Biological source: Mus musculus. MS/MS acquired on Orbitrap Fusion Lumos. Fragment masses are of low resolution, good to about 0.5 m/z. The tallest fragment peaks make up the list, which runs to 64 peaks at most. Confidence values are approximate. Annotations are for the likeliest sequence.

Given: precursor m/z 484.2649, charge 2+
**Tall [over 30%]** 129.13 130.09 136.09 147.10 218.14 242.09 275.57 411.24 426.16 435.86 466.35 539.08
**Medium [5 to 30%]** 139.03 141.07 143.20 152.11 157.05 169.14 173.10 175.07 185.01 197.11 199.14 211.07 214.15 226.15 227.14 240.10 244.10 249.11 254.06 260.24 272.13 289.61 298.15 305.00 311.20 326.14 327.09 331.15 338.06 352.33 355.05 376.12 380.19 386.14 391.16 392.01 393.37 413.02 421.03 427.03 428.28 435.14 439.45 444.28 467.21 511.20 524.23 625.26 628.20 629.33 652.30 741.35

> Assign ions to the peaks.
129.13 (y1-H2O), 147.10 (y1), 214.15 (a2), 218.14 (y2), 242.09 (b2), 311.20 (b3-H3PO4), 331.15 (y3), 391.16 (b3-H2O), 411.24 (b7^2+ or y7-H2O^2+), 426.16 (b4-H3PO4), 444.28 (y4), 524.23 (b4), 628.20 (y6-H3PO4), 652.30 (b6-H3PO4), 741.35 (y7-H3PO4)

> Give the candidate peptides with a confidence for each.
KIS(+79.97)DILAK (prob. 0.99)